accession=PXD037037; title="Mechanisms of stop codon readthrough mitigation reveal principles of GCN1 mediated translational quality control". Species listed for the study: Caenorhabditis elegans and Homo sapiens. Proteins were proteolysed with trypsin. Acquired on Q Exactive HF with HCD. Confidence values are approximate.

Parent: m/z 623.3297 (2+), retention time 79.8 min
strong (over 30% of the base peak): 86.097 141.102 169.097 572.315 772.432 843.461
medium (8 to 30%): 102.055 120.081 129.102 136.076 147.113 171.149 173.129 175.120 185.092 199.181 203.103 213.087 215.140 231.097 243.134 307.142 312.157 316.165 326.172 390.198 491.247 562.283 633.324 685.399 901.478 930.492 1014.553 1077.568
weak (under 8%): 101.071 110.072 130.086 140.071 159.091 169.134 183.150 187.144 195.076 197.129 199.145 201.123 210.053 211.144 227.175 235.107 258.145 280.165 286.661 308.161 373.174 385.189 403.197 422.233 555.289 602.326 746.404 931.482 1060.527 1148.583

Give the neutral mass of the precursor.
Neutral mass = 2 × (m/z − 1.00728) = 1244.645 Da.

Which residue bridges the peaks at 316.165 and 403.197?
Spacing 87.032 -> serine (S), residue mass 87.032.

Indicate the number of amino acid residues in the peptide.
12 residues long.

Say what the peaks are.
- y1 +K, 147.113
- y3 +NE, 390.198
- y4 +T, 491.247
- y5 +A, 562.283
- y6 +A, 633.324
- y7 +L, 746.404
- y8 +P, 843.461
- y8²⁺, 422.233
- y9 +S, 930.492
- y10 +F, 1077.568
- b2 +PA, 169.097
- b3 +F, 316.165
- b4 +S, 403.197
- y1-H2O, 129.102
- y1-NH3, 130.086
- y2-H2O, 258.145
- y3-NH3, 373.174
- y6-H2O²⁺, 308.161
- y10-NH3, 1060.527
- b4-H2O, 385.189
- a2, 141.102
- PL-CO internal, 183.150
- SP internal, 185.092
- PL internal, 211.144
- FS internal, 235.107
- Imm-L/I, 86.097
- Imm-E, 102.055
- Imm-F, 120.081

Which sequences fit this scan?
PAFSPLAATNEK
Confidence: near certain
Could also be: none

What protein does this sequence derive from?
Uncharacterized protein (CELE_F18C5.10, Q8MQ73, Caenorhabditis elegans), residues 2 to 13.

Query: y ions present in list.
y1, y3, y4, y5, y6, y7, y8, y9 and y10.